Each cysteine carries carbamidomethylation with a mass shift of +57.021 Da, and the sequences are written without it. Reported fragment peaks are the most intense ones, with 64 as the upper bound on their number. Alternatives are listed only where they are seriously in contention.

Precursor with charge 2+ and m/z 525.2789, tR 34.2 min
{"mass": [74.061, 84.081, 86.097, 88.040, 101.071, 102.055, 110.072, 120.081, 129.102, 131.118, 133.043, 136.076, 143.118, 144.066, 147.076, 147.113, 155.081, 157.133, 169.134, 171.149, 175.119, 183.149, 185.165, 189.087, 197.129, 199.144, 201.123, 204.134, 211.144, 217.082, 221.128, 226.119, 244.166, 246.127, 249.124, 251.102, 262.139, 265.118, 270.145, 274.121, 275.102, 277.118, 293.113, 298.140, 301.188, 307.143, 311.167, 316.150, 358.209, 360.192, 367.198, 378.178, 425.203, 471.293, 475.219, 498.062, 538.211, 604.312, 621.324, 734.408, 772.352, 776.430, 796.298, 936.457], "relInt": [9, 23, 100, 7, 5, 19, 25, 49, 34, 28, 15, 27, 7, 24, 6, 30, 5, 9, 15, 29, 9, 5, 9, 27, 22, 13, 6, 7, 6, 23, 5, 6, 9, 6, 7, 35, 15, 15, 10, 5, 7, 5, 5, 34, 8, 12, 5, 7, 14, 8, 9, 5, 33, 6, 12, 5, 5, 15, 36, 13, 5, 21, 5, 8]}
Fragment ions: imm(T) = 74.061, imm(K-NH3) = 84.081, imm(L/I) = 86.097, imm(F) = 120.081, y1-H2O = 129.102, imm(C(cam)) = 133.043, y1 = 147.113, y2 = 244.166, a2 = 246.127, b2 = 274.121, y3 = 301.188, y4 = 358.209, y5 = 471.293, y8 = 776.430, y9 = 936.457
Rank 1: LCGTFLGGPK
Chance of being right: 0.90
Modifications: only the fixed ones | Mass error: +5.4 ppm | Backbone bonds with an ion: 7 of 9 | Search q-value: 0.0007 | Measured neutral mass: 1048.543 Da

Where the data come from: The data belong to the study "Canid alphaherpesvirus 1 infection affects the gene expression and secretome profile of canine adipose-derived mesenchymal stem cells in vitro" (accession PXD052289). Organism of origin: Canis lupus familiaris. Proteins were subjected to digestion with trypsin. Instrument | Q Exactive Plus.